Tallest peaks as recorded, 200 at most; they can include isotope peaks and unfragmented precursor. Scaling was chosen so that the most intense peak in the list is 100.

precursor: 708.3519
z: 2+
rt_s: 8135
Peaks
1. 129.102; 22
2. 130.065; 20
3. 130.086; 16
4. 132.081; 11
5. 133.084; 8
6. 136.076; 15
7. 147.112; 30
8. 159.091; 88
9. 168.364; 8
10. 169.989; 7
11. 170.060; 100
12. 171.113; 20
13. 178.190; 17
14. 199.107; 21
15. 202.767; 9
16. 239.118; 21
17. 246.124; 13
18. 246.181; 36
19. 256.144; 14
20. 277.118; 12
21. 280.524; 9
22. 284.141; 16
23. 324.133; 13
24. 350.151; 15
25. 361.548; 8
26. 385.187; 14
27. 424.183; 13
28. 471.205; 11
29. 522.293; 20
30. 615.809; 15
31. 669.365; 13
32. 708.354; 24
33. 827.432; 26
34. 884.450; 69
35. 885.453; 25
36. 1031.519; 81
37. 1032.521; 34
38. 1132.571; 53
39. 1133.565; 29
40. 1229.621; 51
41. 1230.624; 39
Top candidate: WPTFGSAFFEVK (prob. 99%)
Formula: C71H94N14O17; Precursor error: -2.0 ppm; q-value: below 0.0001; Precursor neutral mass: 1414.689 Da
Assignments:
147.112	y1
246.181	y2
522.293	y4
669.365	y5
827.432	y7
884.450	y8
1031.519	y9
1132.571	y10
1229.621	y11
284.141	b2
385.187	b3
129.102	y1-18
130.086	y1-17
256.144	a2
708.354	p^2
171.113	int(PT-28)
199.107	int(PT)
277.118	int(FE)
159.091	Imm-W
885.453	y8 13C
1032.521	y9 13C
1133.565	y10 13C
1230.624	y11 13C

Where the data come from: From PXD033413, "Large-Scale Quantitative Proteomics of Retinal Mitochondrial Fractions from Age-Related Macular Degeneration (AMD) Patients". Organism of origin: Homo sapiens. Sample conditions: material: retinal pigment epithelium, organelle-enriched fraction; clinical group: early AMD (Minnesota Grading System stage 2). Digested with trypsin. Instrument of acquisition: Orbitrap Fusion Lumos.